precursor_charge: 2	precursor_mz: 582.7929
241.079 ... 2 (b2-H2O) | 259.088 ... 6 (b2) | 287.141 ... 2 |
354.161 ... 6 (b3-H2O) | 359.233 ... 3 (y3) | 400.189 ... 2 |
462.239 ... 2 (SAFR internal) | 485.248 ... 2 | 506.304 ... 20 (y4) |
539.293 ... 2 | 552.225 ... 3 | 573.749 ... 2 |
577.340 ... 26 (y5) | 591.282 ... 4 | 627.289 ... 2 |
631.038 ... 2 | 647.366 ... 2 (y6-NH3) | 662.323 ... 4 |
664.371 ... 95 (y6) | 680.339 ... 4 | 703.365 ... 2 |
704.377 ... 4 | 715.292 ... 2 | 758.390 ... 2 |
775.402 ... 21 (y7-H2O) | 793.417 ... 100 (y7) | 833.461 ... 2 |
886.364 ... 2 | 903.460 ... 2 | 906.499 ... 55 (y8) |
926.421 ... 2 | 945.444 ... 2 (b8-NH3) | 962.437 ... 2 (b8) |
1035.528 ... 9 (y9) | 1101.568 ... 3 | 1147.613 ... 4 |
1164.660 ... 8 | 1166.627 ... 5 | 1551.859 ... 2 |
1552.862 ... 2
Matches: {"EEIESAFRAL": "secure"}
Modified residues: none
Molecular formula: C51H81N13O18
Mass error: -9.4 ppm
Explained intensity: 83%
Bond coverage: 8 of 9
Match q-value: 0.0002
Organism: Homo sapiens

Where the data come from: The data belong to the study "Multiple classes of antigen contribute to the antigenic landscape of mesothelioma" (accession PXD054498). Sample organism: Homo sapiens. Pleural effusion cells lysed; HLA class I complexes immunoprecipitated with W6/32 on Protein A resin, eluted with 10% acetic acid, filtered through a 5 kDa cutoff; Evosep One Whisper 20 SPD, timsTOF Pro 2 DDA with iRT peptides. The sample: material: pleural effusion cells; clinical group: epithelioid malignant pleural mesothelioma; extract: HLA class I peptides (W6/32 immunoprecipitation). Which protease was used? None; the peptides were measured undigested. Instrument of acquisition: Bruker Daltonics timsTOF series.